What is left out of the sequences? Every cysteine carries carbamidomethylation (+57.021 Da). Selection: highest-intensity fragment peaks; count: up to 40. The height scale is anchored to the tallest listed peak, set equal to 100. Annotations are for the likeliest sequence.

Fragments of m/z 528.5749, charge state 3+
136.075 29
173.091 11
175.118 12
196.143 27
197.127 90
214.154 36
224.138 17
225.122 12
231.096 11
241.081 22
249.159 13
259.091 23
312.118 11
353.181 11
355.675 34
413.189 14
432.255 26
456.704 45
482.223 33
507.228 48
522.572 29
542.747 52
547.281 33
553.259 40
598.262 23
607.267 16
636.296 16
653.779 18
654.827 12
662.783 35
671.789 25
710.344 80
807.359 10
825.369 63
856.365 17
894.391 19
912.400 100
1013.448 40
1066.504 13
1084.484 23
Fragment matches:
  912.400 y7+
  710.344 y5+
  825.369 y6+
  542.747 y9++
  507.228 y8++
  456.704 y7++
  553.259 b5-H2O+
  1013.448 y8+
  214.154 a2+
  662.783 y11-H2O++
  355.675 y5++
  547.281 y4+
  482.223 b4-H2O+
  522.572 p-H2O+++
  136.075 imm Y
  432.255 y3+
  671.789 y11++
  598.262 y10-H2O++
  1084.484 y9+
  259.091 internal-EE
  241.081 internal-EE-H2O
  894.391 y7-H2O+
  856.365 b8-H2O+
  224.138 b2-H2O+
  607.267 y10++
  413.189 y6++
  225.122 b2-NH3+
  353.181 b3-H2O+
  173.091 internal-AT
  231.096 internal-EE-CO
  807.359 y6-H2O+
Proposed peptides:
1) QIEEATSDYDREK 99%
Modifications: none
Molecular formula: C65H102N18O28
Error: -5.2 ppm
Precursor neutral mass: 1582.703 Da

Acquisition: Proteolytic enzyme: trypsin. The spectra come from Orbitrap Fusion Lumos, and fragmentation was by HCD.